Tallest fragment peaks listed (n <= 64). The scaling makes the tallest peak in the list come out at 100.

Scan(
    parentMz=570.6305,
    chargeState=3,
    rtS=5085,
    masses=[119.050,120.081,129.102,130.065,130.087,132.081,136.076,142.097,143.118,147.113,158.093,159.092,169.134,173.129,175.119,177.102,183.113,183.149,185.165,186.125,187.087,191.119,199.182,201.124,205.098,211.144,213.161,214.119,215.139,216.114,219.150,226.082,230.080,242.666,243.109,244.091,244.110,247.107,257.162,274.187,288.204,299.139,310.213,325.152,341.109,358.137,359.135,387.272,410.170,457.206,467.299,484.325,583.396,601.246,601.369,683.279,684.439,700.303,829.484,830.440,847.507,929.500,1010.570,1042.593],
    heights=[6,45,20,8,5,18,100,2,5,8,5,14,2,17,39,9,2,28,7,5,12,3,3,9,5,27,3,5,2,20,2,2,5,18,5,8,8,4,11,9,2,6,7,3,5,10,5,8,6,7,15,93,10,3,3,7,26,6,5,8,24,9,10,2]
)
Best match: GWDQNVYYTVPLVR
Chance of being right: 99%
PTMs: none
Theoretical neutral mass: 1708.8573 Da
Precursor mass error: +7.2 ppm
Cleavages seen: 11 of 13
Protein's organism: Felis catus
Observed mass: 1708.870 Da
Residues the ladder does not order: G1-W2, Q4-N5
What each peak is:
imm. Y 136.076
y1-NH3 158.093
imm. W 159.092
internal-TV-CO 173.129
y1 175.119
internal-TV-H2O 183.113
internal-PL-CO 183.149
internal-LV-CO 185.165
internal-NV-CO 186.125
internal-TV 201.124
internal-PL 211.144
internal-LV 213.161
internal-NV 214.119
a2 216.114
y4 2+ 242.666
internal-QN 243.109
internal-DQ 244.091
b2 244.110
y2-NH3 257.162
y2 274.187
internal-VPL 310.213
internal-DQN 358.137
b3 359.135
y3 387.272
internal-DQNV 457.206
y4-NH3 467.299
y4 484.325
y5 583.396
b5 601.246
b6-NH3 683.279
y6 684.439
b6 700.303
y7-H2O 829.484
y7 847.507
y8 1010.570

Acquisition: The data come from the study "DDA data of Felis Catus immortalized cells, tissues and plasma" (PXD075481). Organism: Felis catus. Recorded for this sample: material: brain tissue; health: healthy. The protein sample was treated with trypsin for digestion. MS2 spectra: HCD, acquired on Q Exactive HF.